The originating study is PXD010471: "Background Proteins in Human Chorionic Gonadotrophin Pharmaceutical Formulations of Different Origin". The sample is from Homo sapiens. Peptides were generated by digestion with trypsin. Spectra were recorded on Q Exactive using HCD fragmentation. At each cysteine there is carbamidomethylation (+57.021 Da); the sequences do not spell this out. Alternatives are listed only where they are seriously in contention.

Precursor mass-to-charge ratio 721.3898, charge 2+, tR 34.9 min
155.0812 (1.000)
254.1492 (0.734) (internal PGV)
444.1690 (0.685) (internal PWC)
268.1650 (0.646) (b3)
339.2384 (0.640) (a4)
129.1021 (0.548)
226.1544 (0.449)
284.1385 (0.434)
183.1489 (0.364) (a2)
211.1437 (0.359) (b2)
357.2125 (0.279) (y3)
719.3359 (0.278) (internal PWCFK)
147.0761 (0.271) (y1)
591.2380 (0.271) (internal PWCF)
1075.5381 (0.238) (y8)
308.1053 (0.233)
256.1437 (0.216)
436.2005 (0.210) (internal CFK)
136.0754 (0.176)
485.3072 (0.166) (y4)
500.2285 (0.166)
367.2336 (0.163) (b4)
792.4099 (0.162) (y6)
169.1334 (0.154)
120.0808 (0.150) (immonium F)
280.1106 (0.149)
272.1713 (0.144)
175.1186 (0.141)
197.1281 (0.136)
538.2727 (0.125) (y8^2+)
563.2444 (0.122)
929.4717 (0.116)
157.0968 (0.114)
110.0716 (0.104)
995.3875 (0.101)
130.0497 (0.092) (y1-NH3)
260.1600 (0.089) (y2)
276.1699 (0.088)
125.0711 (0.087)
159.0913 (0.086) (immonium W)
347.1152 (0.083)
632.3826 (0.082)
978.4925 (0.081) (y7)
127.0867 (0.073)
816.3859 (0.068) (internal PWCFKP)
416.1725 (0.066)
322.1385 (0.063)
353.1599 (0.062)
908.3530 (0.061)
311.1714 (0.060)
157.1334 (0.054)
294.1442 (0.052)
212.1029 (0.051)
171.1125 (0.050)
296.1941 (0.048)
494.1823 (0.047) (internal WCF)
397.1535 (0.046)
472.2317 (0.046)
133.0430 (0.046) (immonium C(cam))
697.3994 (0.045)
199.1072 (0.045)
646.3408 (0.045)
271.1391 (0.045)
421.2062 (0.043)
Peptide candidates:
1) IPGVPWCFKPLQ | 0.99
Modifications: only the fixed ones
Molecular formula: C70H104N16O15S
Calculated monoisotopic mass: 1440.7588 Da
Share of listed intensity explained: 52%
Bond coverage: 9 of 11
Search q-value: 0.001
From protein: Trefoil factor 3 (TFF3, Q07654)
Position in protein: 63-74
Neutral mass: 1440.765 Da